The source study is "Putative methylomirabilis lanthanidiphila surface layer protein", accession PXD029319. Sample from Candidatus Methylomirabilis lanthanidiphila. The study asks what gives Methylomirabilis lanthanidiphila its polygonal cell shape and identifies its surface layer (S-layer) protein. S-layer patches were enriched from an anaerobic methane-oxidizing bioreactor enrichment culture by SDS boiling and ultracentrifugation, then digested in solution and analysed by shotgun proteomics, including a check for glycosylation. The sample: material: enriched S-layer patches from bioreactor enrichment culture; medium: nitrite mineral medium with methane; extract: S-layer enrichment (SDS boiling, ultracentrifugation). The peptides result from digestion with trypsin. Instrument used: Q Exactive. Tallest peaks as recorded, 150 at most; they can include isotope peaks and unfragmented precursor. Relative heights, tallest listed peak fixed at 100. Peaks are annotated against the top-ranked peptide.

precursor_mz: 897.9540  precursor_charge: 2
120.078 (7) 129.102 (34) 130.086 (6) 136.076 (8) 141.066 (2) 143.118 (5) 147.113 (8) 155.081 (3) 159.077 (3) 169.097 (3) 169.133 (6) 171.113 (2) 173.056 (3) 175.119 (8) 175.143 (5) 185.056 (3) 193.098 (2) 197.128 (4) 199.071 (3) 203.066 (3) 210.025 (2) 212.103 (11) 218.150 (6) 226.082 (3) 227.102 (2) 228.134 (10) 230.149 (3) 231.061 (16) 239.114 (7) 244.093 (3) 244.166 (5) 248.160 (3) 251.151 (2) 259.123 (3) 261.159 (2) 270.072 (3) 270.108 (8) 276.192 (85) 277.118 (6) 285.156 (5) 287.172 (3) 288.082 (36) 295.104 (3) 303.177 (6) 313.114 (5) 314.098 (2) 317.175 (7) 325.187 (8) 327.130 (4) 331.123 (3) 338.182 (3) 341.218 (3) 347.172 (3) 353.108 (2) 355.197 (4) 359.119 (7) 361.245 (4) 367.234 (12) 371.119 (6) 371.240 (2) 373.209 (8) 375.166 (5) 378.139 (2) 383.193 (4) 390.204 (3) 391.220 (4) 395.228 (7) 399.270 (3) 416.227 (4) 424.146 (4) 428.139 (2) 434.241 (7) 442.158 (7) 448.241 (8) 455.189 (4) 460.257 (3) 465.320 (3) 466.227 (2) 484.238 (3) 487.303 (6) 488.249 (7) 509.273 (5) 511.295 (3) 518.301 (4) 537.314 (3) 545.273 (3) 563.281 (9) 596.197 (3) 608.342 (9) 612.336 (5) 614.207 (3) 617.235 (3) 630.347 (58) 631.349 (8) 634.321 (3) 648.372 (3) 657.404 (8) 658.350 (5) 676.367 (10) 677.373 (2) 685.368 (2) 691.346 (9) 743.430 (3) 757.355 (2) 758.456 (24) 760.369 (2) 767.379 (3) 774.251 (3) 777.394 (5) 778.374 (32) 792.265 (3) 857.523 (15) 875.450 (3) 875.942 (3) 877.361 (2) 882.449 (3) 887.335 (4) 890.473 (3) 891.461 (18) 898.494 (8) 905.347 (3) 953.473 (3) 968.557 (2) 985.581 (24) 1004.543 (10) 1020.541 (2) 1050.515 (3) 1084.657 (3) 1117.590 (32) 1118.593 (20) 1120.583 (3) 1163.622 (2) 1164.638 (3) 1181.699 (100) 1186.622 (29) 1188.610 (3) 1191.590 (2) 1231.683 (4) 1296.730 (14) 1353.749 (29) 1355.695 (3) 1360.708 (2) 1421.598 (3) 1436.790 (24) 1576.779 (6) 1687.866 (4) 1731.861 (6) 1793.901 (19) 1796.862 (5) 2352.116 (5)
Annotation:
175.119,y1+ +R
303.177,y3+ +GA
487.303,y5+ +AL
657.404,y7+ +GL
758.456,y8+ +T
857.523,y9+ +V
985.581,y10+ +Q
1084.657,y11+ +V
1181.699,y12+ +P
1296.730,y13+ +D
1353.749,y14+ +G
1436.790,y15+ +T(-18.01)
231.061,b2+ +DD
288.082,b3+ +G
359.119,b4+ +A
442.158,b5+ +T(-18.01)
614.207,b7+ +GD
968.557,y10-NH3+
270.072,b3-H2O+
424.146,b5-H2O+
596.197,b7-H2O+
203.066,a2+
331.123,a4+
212.103,internal-GAT(-18.01)
244.093,internal-DGA
270.108,internal-GDP
325.187,internal-PVQ
327.130,internal-DGAT(-18.01)
Interpretation: DDGAT(-18.01)GDPVQVTGLALGAR (prob. 0.90)
Modifications: dehydration on T5
Elemental formula: C75H123N23O28
Monoisotopic mass: 1793.8908 Da
Explained intensity: 32%
Bond coverage: 14 of 18
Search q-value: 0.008
Protein: IPTL-CTERM protein sorting domain-containing protein (MELA_00855, A0A564ZIL9)
Protein positions: 54-72
Species: Candidatus Methylomirabilis
Measured neutral mass: 1793.893 Da
Order not fixed by the main ion series: G13-L14, A15-L16, G17-A18